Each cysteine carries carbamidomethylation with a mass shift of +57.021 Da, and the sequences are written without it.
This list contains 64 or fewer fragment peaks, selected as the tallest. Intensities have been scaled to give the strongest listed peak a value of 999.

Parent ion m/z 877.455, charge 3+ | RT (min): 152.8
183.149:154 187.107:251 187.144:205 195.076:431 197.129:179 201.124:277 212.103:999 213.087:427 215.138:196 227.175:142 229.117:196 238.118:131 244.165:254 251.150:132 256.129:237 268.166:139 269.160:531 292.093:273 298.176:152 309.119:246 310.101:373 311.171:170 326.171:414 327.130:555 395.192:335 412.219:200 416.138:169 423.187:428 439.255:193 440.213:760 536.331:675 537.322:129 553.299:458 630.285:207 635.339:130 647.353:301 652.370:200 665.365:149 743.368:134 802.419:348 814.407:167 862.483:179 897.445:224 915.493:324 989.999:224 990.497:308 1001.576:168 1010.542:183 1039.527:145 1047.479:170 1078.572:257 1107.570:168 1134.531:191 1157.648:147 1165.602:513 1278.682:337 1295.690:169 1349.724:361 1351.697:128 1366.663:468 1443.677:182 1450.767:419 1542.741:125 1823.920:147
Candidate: NPDILVGENDLTALSYLHEPAVLH
Confidence in the match: 99%
Theoretical neutral mass: 2629.3388 Da; Intensity explained: 66%; Bonds covered: 14 of 23; Observed mass: 2629.343 Da; Order taken from the database: N1-P2, G7-L11, E19-V22, L23-H24
Peak identities: 269.16 [y_2] | 665.37 [y_6] | 802.42 [y_7] | 915.49 [y_8] | 1078.57 [y_9] | 1165.60 [y_10] | 1278.68 [y_11] | 1349.72 [y_12] | 1450.77 [y_13] | 990.00 [y_18++] | 1039.53 [y_19++] | 212.10 [b_2] | 327.13 [b_3] | 440.21 [b_4] | 553.30 [b_5] | 652.37 [b_6] | 251.15 [y_2-H2O] | 647.35 [y_6-H2O] | 195.08 [b_2-NH3] | 309.12 [b_3-H2O] | 310.10 [b_3-NH3] | 423.19 [b_4-NH3] | 635.34 [b_6-NH3] | 412.22 [a_4] | 187.14 [LT-CO internal] | 197.13 [LT-H2O internal] | 201.12 [LS internal] | 213.09 [PD internal] | 215.14 [LT internal] | 227.18 [IL internal] | 229.12 [DI internal] | 268.17 [PAV internal] | 326.17 [PDI internal] | 416.14 [GEND internal] | 439.26 [PDIL internal] | 990.50 [y_18++ 13C]

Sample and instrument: Origin (species): Mus musculus. Recorded for this sample: genotype: wild type. Proteins were proteolysed with trypsin. Acquired on Q Exactive Plus with HCD.